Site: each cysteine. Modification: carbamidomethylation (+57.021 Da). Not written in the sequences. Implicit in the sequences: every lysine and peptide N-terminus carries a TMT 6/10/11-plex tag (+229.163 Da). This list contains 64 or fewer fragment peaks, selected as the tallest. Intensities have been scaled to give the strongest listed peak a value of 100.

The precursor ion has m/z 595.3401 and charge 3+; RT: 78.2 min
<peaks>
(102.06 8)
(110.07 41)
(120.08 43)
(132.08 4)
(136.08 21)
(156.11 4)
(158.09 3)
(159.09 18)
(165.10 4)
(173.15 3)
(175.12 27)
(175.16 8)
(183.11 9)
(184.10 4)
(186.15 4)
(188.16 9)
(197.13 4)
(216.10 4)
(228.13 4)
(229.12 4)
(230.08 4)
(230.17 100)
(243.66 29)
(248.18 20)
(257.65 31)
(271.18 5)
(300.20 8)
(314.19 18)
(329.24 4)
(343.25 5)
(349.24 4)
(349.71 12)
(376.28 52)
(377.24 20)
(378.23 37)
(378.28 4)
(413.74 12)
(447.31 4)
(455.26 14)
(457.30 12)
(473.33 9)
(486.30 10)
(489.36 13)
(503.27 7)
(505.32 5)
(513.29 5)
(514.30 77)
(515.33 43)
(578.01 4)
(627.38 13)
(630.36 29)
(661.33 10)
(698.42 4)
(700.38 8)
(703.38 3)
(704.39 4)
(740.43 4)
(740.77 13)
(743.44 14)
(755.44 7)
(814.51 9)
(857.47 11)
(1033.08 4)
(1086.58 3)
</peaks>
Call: FHLAGATNLN(+0.98)GGLLR
Estimated confidence: firm
Chemical formula: C77[13C]4H131N22[15N]O22; Precursor error: +2.3 ppm; Explained intensity: 65%; Cleavages seen: 11 of 14; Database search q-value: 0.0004; Neutral mass: 1782.998 Da; Order not shown by the fragments: G11-L14
Peak labels:
immonium H 110.07
immonium F 120.08
y1-NH3+ 158.09
y1+ 175.12
internal-TN 216.10
internal-NL 228.13
internal-LN(+0.98) 229.12
internal-N(+0.98)GG 230.08
whole tag 230.17
b2++ 257.65
y2-NH3+ 271.18
b3++ 314.19
a1+ 349.24
b4++ 349.71
b1+ 377.24
b5++ 378.23
b6++ 413.74
b7-H2O++ 455.26
a2+ 486.30
b2+ 514.30
y5+ 515.33
b3+ 627.38
y6+ 630.36
b4+ 698.42
y14++ 704.39
y7+ 743.44
b5+ 755.44
y8+ 857.47
y11+ 1086.58

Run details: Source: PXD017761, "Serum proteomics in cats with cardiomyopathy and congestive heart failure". Sample: Felis catus. Sample conditions: material: serum. Proteolysis: trypsin. Acquisition instrument: Q Exactive.